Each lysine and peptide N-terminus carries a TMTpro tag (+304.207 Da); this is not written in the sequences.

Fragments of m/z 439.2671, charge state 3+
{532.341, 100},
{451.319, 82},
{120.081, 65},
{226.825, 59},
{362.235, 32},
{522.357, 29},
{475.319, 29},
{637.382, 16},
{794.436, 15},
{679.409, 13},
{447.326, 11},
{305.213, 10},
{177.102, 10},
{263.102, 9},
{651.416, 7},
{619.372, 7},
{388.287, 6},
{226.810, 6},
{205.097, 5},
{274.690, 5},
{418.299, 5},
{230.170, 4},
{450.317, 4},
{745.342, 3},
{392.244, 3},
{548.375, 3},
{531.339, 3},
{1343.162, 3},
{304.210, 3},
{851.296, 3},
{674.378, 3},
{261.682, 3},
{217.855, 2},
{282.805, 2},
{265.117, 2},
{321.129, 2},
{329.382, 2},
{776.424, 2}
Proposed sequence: GLGFDAK
Confidence: 98%
Not ruled out: -
Explained intensity: 78%
Cleavages seen: 6 of 6
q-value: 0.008
Observed mass: 1314.779 Da
Order taken from the database: none
Fragment assignments: 120.081: imm F | 177.102: internal-GF-CO | 205.097: internal-GF | 261.682: y2²⁺ | 263.102: internal-FD | 305.213: tag ion | 362.235: b1 | 447.326: a2 | 451.319: y1 | 475.319: b2 | 522.357: y2 | 532.341: b3 | 619.372: y3-H2O | 637.382: y3 | 651.416: a4 | 679.409: b4 | 776.424: b5-H2O | 794.436: b5

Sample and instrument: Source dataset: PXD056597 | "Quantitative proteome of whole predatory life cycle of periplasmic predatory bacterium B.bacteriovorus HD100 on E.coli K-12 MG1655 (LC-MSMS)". The origin of the sample is Bdellovibrio bacteriovorus HD100. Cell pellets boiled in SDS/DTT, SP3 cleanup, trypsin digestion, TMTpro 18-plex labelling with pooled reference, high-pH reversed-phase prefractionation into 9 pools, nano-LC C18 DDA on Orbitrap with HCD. Digestion was done with trypsin. Which instrument? Orbitrap Fusion Lumos.